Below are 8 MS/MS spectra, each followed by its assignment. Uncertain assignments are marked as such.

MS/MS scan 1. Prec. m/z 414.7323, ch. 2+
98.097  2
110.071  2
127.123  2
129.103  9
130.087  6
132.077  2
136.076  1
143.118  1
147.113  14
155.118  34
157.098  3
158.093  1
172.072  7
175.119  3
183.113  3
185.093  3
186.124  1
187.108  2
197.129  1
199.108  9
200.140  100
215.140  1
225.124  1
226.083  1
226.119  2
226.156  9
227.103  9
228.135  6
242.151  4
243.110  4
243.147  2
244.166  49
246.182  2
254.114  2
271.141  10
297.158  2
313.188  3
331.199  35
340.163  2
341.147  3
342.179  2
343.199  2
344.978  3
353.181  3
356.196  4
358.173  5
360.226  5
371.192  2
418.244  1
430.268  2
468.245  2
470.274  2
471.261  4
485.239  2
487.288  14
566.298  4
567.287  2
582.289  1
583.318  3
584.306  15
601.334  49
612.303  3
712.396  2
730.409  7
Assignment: [+57.0215]-GINGVSPK (leaning, 70%)
Annotated peaks: 200.140 (a2), 601.334 (y6), 244.166 (y2), 331.199 (y3), 584.306 (y6-17), 487.288 (y5), 147.113 (y1), 271.141 (NGV internal), 129.103 (y1-18), 226.156 (y2-18), 172.072 (NG internal), 228.135 (b2), 130.087 (y1-17), 358.173 (NGVS internal), 157.098 (GV internal), 185.093 (SP internal), 313.188 (y3-18), 583.318 (y6-18), 342.179 (b3), 430.268 (y4), 567.287 (b6-18), 187.108 (VS internal)

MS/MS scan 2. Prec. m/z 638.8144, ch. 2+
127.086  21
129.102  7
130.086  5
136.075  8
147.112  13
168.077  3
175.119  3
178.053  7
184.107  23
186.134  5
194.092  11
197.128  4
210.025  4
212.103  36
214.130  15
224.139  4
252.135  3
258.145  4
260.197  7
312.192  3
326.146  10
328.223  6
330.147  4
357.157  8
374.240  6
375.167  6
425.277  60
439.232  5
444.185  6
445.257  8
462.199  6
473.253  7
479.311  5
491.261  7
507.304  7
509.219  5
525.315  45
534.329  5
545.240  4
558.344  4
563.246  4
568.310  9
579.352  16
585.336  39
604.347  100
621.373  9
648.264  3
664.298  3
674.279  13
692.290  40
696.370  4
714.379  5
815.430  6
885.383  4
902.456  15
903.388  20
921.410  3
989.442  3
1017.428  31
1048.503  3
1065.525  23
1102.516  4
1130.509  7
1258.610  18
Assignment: QT[-18.0106]YSTEPNNLK (fairly confident, 90%)
Molecular formula: C55H85N15O20
Theoretical neutral mass: 1275.6095 Da
Error: +3.7 ppm
Annotated peaks: 692.290 (b6), 585.336 (y5), 212.103 (b2), 1017.428 (b9), 184.107 (a2), 1065.525 (y9), 903.388 (b8), 902.456 (y8), 674.279 (b6-18), 147.112 (y1), 194.092 (b2-18), 326.146 (PNN internal), 568.310 (y5-17), 357.157 (b3-18), 136.075 (imm Y), 260.197 (y2), 1130.509 (b10), 129.102 (y1-18), 815.430 (y7), 375.167 (b3), 444.185 (b4-18), 462.199 (b4), 374.240 (y3), 130.086 (y1-17), 714.379 (y6), 439.232 (PNNL internal), 563.246 (b5), 545.240 (b5-18), 885.383 (b8-18), 1102.516 (a10), 696.370 (y6-18), 1048.503 (y9-17), 664.298 (a6)

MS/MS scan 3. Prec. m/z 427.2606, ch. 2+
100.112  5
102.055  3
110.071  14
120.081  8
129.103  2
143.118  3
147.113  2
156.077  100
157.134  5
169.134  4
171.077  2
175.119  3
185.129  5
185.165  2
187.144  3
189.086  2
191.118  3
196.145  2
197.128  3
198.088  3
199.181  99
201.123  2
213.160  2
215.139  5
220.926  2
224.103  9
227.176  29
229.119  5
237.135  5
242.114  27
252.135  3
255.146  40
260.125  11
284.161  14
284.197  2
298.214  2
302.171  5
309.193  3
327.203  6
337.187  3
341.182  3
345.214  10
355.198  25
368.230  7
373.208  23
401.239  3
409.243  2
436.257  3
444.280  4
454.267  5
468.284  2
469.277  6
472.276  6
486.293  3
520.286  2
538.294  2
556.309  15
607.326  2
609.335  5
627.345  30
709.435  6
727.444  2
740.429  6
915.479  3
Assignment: LLASTLVH (confident, 99%)
Molecular formula: C39H68N10O11
Theoretical neutral mass: 852.5069 Da
Error: -0.3 ppm
Annotated peaks: 156.077 (y1), 199.181 (a2), 255.146 (y2), 627.345 (y6), 227.176 (b2), 242.114 (AST-18 internal), 373.208 (LAST internal), 556.309 (y5), 110.071 (imm H), 284.161 (STL-18 internal), 260.125 (AST internal), 368.230 (y3), 740.429 (y7), 469.277 (y4), 302.171 (STL internal), 609.335 (y6-18), 215.139 (TL internal), 237.135 (y2-18), 185.129 (LA internal), 157.134 (LA-28 internal), 187.144 (TL-28 internal), 197.128 (TL-18 internal), 401.239 (STLV internal), 486.293 (b5), 171.077 (ST-18 internal), 298.214 (b3), 468.284 (b5-18), 538.294 (y5-18), 185.165 (LV-28 internal), 213.160 (LV internal), 189.086 (ST internal)

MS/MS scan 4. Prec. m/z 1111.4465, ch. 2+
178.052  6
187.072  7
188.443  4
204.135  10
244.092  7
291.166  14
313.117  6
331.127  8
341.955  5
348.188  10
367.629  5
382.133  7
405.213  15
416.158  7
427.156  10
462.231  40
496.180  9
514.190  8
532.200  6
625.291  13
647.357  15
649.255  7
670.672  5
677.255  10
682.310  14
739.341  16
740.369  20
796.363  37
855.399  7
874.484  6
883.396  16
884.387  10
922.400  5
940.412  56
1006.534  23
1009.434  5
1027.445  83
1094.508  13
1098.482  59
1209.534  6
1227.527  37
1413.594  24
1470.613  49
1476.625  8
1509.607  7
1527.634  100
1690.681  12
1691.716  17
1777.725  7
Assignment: GGESGGSYGGGEEASGSGGGYGGGSGK (confident, 99%)
Molecular formula: C87H128N28O41
Theoretical neutral mass: 2220.8792 Da
Error: -0.3 ppm
Annotated peaks: 1527.634 (y19), 1027.445 (y13), 1098.482 (y14), 940.412 (y12), 1470.613 (y18), 462.231 (y6), 1227.527 (y15), 796.363 (y10), 1413.594 (y17), 739.341 (y9), 883.396 (y11), 405.213 (y5), 682.310 (y8), 291.166 (y3), 625.291 (y7), 1690.681 (y20), 427.156 (b6-18), 348.188 (y4), 677.255 (b8-18), 204.135 (y2), 514.190 (b7-18), 331.127 (b4), 187.072 (GE internal), 1509.607 (y19-18), 244.092 (b3), 1777.725 (y21), 532.200 (b7), 313.117 (b4-18), 1009.434 (y13-18), 922.400 (y12-18)

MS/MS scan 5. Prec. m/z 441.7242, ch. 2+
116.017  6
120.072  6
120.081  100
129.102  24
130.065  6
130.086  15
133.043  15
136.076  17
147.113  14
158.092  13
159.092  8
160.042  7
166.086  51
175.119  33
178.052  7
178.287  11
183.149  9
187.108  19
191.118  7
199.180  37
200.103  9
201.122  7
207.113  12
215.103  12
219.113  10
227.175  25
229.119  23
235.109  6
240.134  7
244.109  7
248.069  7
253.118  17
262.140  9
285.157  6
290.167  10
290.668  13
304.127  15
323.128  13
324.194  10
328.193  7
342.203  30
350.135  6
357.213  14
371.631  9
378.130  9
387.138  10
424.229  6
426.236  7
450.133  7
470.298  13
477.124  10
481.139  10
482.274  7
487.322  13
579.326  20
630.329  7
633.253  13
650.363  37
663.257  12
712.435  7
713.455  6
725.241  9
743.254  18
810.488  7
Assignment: KVELC[+57.0215]SF (leaning, 65%)
Annotated peaks: 120.081 (imm F), 166.086 (y1), 342.203 (VEL internal), 253.118 (y2), 133.043 (imm C(cam)), 357.213 (b3), 470.298 (b4), 324.194 (VEL-18 internal), 630.329 (b5), 235.109 (y2-18)

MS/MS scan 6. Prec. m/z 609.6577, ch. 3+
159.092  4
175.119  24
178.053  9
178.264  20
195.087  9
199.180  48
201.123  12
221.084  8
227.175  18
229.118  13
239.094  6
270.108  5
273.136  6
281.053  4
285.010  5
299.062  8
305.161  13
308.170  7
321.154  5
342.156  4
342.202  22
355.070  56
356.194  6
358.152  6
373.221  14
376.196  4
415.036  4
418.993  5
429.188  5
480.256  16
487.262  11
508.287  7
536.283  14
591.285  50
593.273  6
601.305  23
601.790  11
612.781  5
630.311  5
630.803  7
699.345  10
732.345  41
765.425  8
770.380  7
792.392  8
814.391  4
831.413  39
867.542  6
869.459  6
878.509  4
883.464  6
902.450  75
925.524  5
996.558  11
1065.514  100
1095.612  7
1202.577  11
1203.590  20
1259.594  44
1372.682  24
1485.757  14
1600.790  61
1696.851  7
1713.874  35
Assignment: ILDLLGHYAVMNNPTR (confident, 99%)
Molecular formula: C81H131N23O23S
Theoretical neutral mass: 1825.9509 Da
Error: +0.2 ppm
Annotated peaks: 1065.514 (y9), 902.450 (y8), 1600.790 (y14), 199.180 (a2), 1259.594 (y11), 732.345 (y6), 831.413 (y7), 1713.874 (y15), 175.119 (y1), 1372.682 (y12), 601.305 (y5), 342.202 (b3), 227.175 (b2), 1485.757 (y13), 373.221 (y3), 229.118 (LD internal), 201.123 (LD-28 internal), 1202.577 (y10), 487.262 (y4), 601.790 (y10^2+), 996.558 (b9), 195.087 (GH internal), 792.392 (y14-17^2+), 1696.851 (y15-17), 308.170 (LGH internal), 1095.612 (b10), 358.152 (GHY internal), 356.194 (y3-17), 593.273 (y10-17^2+), 429.188 (GHYA internal), 814.391 (y7-17)

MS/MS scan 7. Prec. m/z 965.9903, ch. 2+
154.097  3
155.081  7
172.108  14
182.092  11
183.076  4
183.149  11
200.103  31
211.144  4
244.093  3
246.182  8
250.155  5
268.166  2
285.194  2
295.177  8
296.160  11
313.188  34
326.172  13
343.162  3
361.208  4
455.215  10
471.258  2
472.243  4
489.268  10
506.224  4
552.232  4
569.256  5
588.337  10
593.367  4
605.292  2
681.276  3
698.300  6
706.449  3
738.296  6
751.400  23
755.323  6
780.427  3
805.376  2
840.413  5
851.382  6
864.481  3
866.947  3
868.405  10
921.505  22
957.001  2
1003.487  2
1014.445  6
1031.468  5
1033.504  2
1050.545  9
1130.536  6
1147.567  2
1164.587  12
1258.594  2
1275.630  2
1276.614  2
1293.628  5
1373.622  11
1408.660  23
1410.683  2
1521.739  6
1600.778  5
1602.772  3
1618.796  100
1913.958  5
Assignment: QAIPLDQ[+0.9840]NEGIYVQDVK (fairly confident, 95%)
Molecular formula: C85H135N21O30
Theoretical neutral mass: 1929.9684 Da
Error: -1.2 ppm
Annotated peaks: 1618.796 (y14), 313.188 (b3), 200.103 (b2), 751.400 (y6), 1408.660 (y12), 921.505 (y8), 172.108 (a2), 326.172 (PLD internal), 1164.587 (y10), 296.160 (b3-17), 182.092 (b2-18), 183.149 (IP-28 internal), 588.337 (y5), 489.268 (y4), 455.215 (PLDQ[+0.9840] internal), 1050.545 (y9), 246.182 (y2), 295.177 (b3-18), 1521.739 (y13), 698.300 (PLDQ[+0.9840]NE internal), 569.256 (PLDQ[+0.9840]N internal), 1293.628 (y11), 1600.778 (y14-18), 211.144 (IP internal), 506.224 (YVQD internal), 472.243 (y4-17), 183.076 (b2-17), 361.208 (y3), 244.093 (Q[+0.9840]N internal), 343.162 (VQD internal), 864.481 (y7), 471.258 (y4-18), 1276.614 (y11-17), 1147.567 (y10-17), 285.194 (a3), 1275.630 (y11-18)

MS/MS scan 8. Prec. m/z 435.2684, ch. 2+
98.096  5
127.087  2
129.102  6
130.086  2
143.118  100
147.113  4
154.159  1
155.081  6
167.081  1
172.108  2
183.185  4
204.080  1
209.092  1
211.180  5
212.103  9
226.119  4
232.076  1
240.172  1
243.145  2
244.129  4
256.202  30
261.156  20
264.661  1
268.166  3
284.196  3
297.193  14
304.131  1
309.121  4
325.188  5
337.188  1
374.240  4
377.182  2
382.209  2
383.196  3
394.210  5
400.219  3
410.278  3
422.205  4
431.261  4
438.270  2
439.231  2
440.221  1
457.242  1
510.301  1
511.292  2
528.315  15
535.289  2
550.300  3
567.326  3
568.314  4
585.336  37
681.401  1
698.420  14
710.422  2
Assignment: GLPGLQGVK picked at isotope +1 (tentative, 55%)
Annotated peaks: 143.118 (a2), 297.193 (a4), 698.420 (y7), 129.102 (y1-18), 325.188 (b4), 431.261 (y4), 147.113 (y1), 410.278 (a5), 268.166 (b3), 130.086 (y1-17), 438.270 (b5), 240.172 (a3)

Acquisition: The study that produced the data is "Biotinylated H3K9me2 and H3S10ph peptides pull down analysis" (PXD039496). The specimen is from Mus musculus. The digest was prepared with trypsin. Acquired on Orbitrap Fusion Lumos. These are deconvoluted peaks, so an ion of higher charge, the precursor included, can appear at its 1+ m/z.